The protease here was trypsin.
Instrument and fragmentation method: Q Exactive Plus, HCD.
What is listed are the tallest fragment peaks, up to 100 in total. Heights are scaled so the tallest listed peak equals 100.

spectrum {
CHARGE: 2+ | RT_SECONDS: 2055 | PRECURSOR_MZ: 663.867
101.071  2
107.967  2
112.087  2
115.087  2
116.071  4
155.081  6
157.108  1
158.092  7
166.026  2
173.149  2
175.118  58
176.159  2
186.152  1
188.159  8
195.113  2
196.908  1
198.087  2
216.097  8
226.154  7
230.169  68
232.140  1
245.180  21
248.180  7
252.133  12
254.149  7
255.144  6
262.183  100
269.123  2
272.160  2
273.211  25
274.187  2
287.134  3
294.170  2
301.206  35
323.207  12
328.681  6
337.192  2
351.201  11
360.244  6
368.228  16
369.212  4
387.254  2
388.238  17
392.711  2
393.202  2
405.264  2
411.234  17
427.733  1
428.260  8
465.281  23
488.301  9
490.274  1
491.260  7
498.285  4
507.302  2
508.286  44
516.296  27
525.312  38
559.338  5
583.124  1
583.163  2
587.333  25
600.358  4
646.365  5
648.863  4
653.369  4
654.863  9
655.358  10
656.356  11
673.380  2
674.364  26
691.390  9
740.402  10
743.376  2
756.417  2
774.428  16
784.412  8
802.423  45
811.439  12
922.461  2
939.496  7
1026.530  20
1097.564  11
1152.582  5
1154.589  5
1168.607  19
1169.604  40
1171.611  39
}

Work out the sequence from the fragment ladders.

The precursor at m/z 663.867 with charge 2+ has a neutral mass of 1325.719 Da.

Stepping through the y ions from the C-terminus, beginning from water plus a proton (19.018):
y1 175.118: +156.100 = R
y2 274.187: +99.069 = V
y4 428.260: +154.073 = a gap that may be G + P (this step gives no order)
y5 525.312: +97.052 = P
y6 653.369: +128.057 = Q
y7 740.402: +87.033 = S
y8 811.439: +71.037 = A
y9 939.496: +128.057 = Q
y10 1026.530: +87.034 = S
Subtracting the last y ion from MH+: 300.20 = A with the terminal +229.16

The b ladder begins at 1.007 (a proton) and is read from the N-terminus:
b1 301.206: +300.199 = A with the terminal +229.16
b2 388.238: +87.032 = S
b3 516.296: +128.058 = Q
b4 587.333: +71.037 = A
b5 674.364: +87.031 = S
b6 802.423: +128.059 = Q

From these steps alone: [+229.1629]-ASQASQP(154.073 Da)VR.

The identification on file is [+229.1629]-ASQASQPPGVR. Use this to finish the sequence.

PG weighs 154.074, for the gap of 154.073.
Calculated mass 1325.725 Da; observed 1325.719 Da.

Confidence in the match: 99%
Matched peaks: Imm-Q 101.071, Imm-R-NH3 112.087, internal PG 155.081, y1-H2O 157.108, y1-NH3 158.092, y1 175.118, internal PP 195.113, internal SQ-H2O 198.087, internal SQ 216.097, intact tag 230.169, internal PPG 252.133, internal PGV 254.149, internal SQA-H2O 269.123, a1 273.211, y2 274.187, internal SQA 287.134, b1 301.206, internal PPGV 351.201, a2 360.244, b2 388.238, y4-NH3 411.234, y4 428.260, a3 488.301, b3-H2O 498.285, y5-NH3 508.286, b3 516.296, y5 525.312, a4 559.338, b4 587.333, a5 646.365, y6 653.369, precursor-H2O++ 654.863, precursor-NH3++ 655.358, b5-H2O 656.356, b5 674.364, y7 740.402, a6 774.428, b6-H2O 784.412, b6 802.423, y8 811.439, y9 939.496, y10 1026.530